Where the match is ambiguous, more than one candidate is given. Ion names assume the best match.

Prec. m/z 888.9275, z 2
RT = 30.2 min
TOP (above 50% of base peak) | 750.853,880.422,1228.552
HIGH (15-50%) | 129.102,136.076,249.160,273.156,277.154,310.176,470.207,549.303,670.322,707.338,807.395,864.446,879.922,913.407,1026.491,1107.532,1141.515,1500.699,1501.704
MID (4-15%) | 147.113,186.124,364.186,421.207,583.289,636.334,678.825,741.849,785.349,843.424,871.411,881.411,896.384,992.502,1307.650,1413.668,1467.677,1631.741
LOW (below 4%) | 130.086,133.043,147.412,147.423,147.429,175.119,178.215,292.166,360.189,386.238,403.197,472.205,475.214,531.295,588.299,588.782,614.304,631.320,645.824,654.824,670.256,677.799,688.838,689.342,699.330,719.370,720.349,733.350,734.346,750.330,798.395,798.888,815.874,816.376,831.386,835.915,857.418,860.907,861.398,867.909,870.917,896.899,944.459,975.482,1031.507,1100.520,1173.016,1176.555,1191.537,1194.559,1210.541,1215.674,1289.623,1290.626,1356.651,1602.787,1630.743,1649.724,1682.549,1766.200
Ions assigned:
ion	m/z
y1	147.113
y2	310.176
y3	470.207
y4	583.289
y5	670.322
y6	785.349
y7	913.407
y8	1026.491
y9	1141.515
y10	1228.552
y11	1356.651
y11²⁺	678.825
y12	1413.668
y12²⁺	707.338
y13	1500.699
y13²⁺	750.853
y14²⁺	807.395
b2	277.154
b3	364.186
b4	421.207
b5	549.303
b6	636.334
b8	864.446
b9	992.502
b10	1107.532
b11	1194.559
b12	1307.650
b13	1467.677
b13²⁺	734.346
b14	1630.743
b14²⁺	815.874
y1-H2O	129.102
y1-NH3	130.086
y2-H2O	292.166
y7-NH3	896.384
y10-H2O	1210.541
y13-H2O²⁺	741.849
y14-H2O²⁺	798.395
y14-NH3²⁺	798.888
b4-H2O	403.197
b5-H2O	531.295
b7-H2O	733.350
b9-NH3	975.482
b11-H2O	1176.555
b11-H2O²⁺	588.782
b12-NH3	1290.626
a2	249.160
parent-H2O²⁺	879.922
int(GK)	186.124
int(SGK)	273.156
int(SGKS)	360.189
int(LSGK)	386.238
int(DIQD)	472.205
C(cam) immonium	133.043
Y immonium	136.076
b14²⁺ iso1	816.376
parent-H2O²⁺ iso1	880.422
y13 iso1	1501.704
b14 iso1	1631.741
Potential peptides:
* YLSGKSDIQDSLC(+57.02)YK: 0.99
Formula: C77H121N19O27S | Calculated monoisotopic mass: 1775.8400 Da | Precursor mass error: +0.3 ppm | Cleavages seen: 14 of 14 | Precursor neutral mass: 1775.840 Da | Residues whose order the peaks leave open: none

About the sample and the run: Experimental condition: run type: standard. These are HCD spectra. The peptides are synthetic standards.